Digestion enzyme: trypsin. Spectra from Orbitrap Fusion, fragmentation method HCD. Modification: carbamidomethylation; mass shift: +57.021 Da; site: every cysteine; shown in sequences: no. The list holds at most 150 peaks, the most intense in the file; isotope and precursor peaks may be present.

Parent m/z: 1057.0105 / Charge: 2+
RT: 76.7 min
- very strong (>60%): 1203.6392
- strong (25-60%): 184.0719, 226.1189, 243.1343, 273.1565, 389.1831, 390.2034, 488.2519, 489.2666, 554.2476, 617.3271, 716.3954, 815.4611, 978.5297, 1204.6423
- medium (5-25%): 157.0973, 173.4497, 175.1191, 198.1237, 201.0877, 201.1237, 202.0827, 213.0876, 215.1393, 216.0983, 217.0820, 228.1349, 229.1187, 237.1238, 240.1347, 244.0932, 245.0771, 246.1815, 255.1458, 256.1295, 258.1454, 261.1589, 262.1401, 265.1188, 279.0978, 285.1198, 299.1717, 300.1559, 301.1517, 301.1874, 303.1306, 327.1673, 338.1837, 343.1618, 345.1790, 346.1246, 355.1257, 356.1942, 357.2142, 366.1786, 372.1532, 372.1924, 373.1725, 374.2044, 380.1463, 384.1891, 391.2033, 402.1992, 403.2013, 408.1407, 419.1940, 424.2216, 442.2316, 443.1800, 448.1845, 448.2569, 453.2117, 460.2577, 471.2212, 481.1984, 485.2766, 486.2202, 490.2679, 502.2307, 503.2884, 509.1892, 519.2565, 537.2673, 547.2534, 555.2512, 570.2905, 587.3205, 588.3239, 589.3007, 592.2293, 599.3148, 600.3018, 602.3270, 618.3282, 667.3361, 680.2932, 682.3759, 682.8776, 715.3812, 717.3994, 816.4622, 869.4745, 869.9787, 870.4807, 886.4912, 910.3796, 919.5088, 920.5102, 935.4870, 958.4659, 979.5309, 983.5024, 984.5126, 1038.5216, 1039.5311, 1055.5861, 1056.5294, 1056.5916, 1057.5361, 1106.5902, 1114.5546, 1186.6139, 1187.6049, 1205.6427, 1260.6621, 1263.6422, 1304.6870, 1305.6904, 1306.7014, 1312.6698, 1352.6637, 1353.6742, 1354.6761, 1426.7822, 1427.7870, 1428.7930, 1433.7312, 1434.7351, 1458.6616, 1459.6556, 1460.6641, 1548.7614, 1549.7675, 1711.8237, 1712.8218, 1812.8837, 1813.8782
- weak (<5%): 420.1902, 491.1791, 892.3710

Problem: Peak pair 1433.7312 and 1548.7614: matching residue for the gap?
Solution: Gap 115.0302: aspartate (D), residue mass 115.0269.

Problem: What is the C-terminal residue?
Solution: Lysine (K)

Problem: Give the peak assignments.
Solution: 246.1815: y(2) +VK | 489.2666: y(4) +NE | 617.3271: y(5) +Q | 716.3954: y(6) +V | 815.4611: y(7) +V | 978.5297: y(8) +Y | 1106.5902: y(9) +Q | 1203.6392: y(10) +P | 602.3270: y(10)++ | 1304.6870: y(11) +T | 1433.7312: y(12) +E | 1548.7614: y(13) +D | 1711.8237: y(14) +Y | 1812.8837: y(15) +T | 202.0827: b(3) +GSG | 301.1517: b(4) +V | 402.1992: b(5) +T | 680.2932: b(7) +YD | 910.3796: b(9) +ET | 357.2142: y(3)-H2O | 599.3148: y(5)-H2O | 600.3018: y(5)-NH3 | 1186.6139: y(10)-NH3 | 184.0719: b(3)-H2O | 384.1891: b(5)-H2O | 547.2534: b(6)-H2O | 892.3710: b(9)-H2O | 273.1565: a(4) | 374.2044: a(5) | 240.1347: internal-GVT-H2O | 258.1454: internal-GVT | 327.1673: internal-TPQ | 343.1618: internal-NEV | 345.1790: internal-SGVT | 346.1246: internal-DET | 372.1532: internal-QNE | 380.1463: internal-TYD | 389.1831: internal-PQY | 408.1407: internal-YDE | 443.1800: internal-DETP | 471.2212: internal-VQNE | 488.2519: internal-PQYV | 490.2679: internal-QYVV | 509.1892: internal-TYDE | 587.3205: internal-PQYVV | 715.3812: internal-PQYVVQ | 403.2013: b(5) isotope | 588.3239: internal-PQYVV isotope | 618.3282: y(5) isotope | 717.3994: y(6) isotope | 816.4622: y(7) isotope | 979.5309: y(8) isotope | 1204.6423: y(10) isotope | 1205.6427: y(10) 2nd isotope | 1305.6904: y(11) isotope | 1306.7014: y(11) 2nd isotope | 1434.7351: y(12) isotope | 1549.7675: y(13) isotope | 1712.8218: y(14) isotope | 1813.8782: y(15) isotope

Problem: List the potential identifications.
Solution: GSGVTYDETPQYVVQNEVK (prob. 99%)

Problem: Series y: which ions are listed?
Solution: y2, y4, y5, y6, y7, y8, y9, y10, y11, y12, y13, y14 and y15.

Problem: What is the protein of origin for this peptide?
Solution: Hep/Hag repeat protein (HMPREF0397_0351, D5RAW6), residues 447 to 465.